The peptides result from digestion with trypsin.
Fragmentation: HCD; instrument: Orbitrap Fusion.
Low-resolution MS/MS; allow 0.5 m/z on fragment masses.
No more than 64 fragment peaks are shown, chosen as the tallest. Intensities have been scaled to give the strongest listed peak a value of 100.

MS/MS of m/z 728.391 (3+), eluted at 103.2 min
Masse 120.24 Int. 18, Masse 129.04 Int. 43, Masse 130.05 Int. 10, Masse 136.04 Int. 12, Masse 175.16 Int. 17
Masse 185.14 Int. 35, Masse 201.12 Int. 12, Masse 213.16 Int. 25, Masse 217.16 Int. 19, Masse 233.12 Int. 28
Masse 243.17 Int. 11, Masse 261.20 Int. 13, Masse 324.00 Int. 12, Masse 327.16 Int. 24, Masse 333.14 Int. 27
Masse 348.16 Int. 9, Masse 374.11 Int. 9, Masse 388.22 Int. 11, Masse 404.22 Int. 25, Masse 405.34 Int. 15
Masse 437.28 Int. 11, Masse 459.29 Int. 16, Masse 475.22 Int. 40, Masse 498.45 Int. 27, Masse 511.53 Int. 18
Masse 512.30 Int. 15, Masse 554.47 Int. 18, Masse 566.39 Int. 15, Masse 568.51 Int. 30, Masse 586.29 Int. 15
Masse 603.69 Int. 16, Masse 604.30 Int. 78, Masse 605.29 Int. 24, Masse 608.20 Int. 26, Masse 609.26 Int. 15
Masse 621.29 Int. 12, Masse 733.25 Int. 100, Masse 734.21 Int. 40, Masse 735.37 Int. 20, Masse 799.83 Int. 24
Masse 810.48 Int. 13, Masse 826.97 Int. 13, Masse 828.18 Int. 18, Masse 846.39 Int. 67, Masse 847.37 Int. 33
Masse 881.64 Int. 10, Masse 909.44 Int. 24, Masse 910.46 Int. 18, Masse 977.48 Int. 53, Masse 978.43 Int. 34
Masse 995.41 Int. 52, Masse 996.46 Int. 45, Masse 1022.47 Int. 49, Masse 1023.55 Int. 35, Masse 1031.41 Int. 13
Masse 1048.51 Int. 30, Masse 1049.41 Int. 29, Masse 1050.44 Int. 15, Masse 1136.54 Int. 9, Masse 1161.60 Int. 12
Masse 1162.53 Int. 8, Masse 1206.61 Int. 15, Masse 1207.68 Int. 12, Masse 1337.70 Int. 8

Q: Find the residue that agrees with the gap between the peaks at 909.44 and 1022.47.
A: The gap comes to 113.03. The residue that fits is leucine or isoleucine (L/I), residue mass 113.08.

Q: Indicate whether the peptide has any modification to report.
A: No modifications to list.

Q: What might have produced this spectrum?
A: VLNMKPPEILAMIEEAAGTR
Confidence: confident, 99%
Other contenders: n/a

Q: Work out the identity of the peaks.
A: y1 at 175.16 | a2 at 185.14 | b2 at 213.16 | b3 at 327.16 | y3 at 333.14 | y4 at 404.22 | y5 at 475.22 | b10++ at 568.51 | b5 at 586.29 | b11++ at 603.69 | y6 at 604.30 | y6 13C at 605.29 | y7 at 733.25 | y7 13C at 734.21 | y15++ at 799.83 | y8 at 846.39 | y8 13C at 847.37 | b16-H2O++ at 881.64 | b8 at 909.44 | y9 at 977.48 | y9 13C at 978.43 | b9 at 1022.47 | b9 13C at 1023.55 | y10-NH3 at 1031.41 | y10 at 1048.51 | y11 at 1161.60 | y11 13C at 1162.53 | b11 at 1206.61 | b11 13C at 1207.68 | b12 at 1337.70

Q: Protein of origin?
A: Structural maintenance of chromosomes protein 2 (smc2, P50533), residues 153 to 172; the same sequence is also encoded elsewhere (other genes: 2).

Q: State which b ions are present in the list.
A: b2, b3, b5, b8, b9, b10, b11 and b12.

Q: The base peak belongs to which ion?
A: What appears at m/z 733.25 is y7, namely the last 7 residues (EEAAGTR), charge 1+.

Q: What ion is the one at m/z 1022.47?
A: mz=1022.47; ion=b9; description=the first 9 residues (VLNMKPPEI), charge 1+